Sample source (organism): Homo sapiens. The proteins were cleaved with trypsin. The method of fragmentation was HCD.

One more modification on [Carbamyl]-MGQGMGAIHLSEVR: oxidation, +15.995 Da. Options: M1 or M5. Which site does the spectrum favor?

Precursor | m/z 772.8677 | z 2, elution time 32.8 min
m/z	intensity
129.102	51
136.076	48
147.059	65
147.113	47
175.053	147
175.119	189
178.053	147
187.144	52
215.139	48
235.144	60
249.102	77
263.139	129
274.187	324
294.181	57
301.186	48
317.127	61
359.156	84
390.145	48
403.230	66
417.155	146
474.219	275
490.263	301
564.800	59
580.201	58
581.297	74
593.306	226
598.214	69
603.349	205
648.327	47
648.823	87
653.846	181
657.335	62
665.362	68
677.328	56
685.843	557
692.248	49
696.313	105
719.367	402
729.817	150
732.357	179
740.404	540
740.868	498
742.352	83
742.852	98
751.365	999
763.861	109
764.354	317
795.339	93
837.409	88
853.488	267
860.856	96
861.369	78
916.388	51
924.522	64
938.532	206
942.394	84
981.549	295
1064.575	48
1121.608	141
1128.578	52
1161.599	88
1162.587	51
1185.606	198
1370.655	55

The modification lies on M5, hence [Carbamyl]-MGQGM[Oxidation]GAIHLSEVR. The evidence from y11^2 at 593.306, y13^2 at 685.843 and y11 at 1185.606 fits M5 and not M1.

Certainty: 90%
Matched peaks: y13^2 = 685.843, y6 = 740.404, precursor-CH4SO^2 = 740.868, y2 = 274.187, precursor-NH3^2 = 764.354, y4 = 490.263, y9 = 981.549, y7 = 853.488, y11^2 = 593.306, y5 = 603.349, y11 = 1185.606, y1 = 175.119, y13-CH4SO^2 = 653.846, b1 = 175.053, b4 = 417.155, y11-CH4SO = 1121.608, precursor-H2O^2 = 763.861, y12-NH3^2 = 648.823, b9 = 942.394, y3 = 403.230, a1 = 147.059, y8 = 924.522, y12^2 = 657.335, y10^2 = 564.800, y13-NH3^2 = 677.328, y10 = 1128.578, b7 = 692.248, internal GQGM[Oxidation] = 390.145, y12-H2O^2 = 648.327